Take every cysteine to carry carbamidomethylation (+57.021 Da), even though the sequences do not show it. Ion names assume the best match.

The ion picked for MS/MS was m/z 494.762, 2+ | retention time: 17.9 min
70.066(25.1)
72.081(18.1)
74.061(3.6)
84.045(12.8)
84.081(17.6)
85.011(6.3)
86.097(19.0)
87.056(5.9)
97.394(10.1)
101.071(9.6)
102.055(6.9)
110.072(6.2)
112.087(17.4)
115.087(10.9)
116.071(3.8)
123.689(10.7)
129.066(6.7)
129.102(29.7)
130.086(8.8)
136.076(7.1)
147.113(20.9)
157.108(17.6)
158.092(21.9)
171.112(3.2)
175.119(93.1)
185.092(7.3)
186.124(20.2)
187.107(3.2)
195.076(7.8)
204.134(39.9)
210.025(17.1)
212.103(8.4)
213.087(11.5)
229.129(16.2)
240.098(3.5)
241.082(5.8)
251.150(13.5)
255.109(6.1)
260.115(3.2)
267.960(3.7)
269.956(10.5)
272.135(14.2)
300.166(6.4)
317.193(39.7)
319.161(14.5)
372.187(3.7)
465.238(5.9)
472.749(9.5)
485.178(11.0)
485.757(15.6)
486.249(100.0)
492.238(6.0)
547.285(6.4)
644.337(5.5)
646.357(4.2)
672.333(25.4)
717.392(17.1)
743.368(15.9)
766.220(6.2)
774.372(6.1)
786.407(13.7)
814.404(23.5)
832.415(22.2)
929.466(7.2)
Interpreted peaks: 175.119: y1, 317.193: y3, 547.285: y5, 646.357: y6, 717.392: y7, 832.415: y8, 272.135: b2, 672.333: b6, 743.368: b7, 372.187: b7²⁺, 814.404: b8, 157.108: y1-H2O, 158.092: y1-NH3, 229.129: y2-NH3, 300.166: y3-NH3, 255.109: b2-NH3, 644.337: a6, 786.407: a8, 485.757: p-H2O²⁺, 486.249: p-NH3²⁺, 171.112: internal-AV, 72.081: Imm-V, 74.061: Imm-T, 84.045: Imm-E-H2O, 102.055: Imm-E, 112.087: Imm-R-NH3
Suggested sequence: RDAVTEAAR (very strong, 99%)
Modified residues: none
Share of listed intensity explained: 56%
Cleavages seen: 7 of 8
From protein: Uncharacterized protein (PLOB_00022855, A0ABN8NN24)
Residues: 37-45
Observed mass: 987.509 Da
Cleavage: one end was not made by the enzyme
Stretches of unproven order: T5-E6

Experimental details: Organism(s): Porites lobata. Peptides were generated by digestion with trypsin. Setup: Q Exactive, HCD.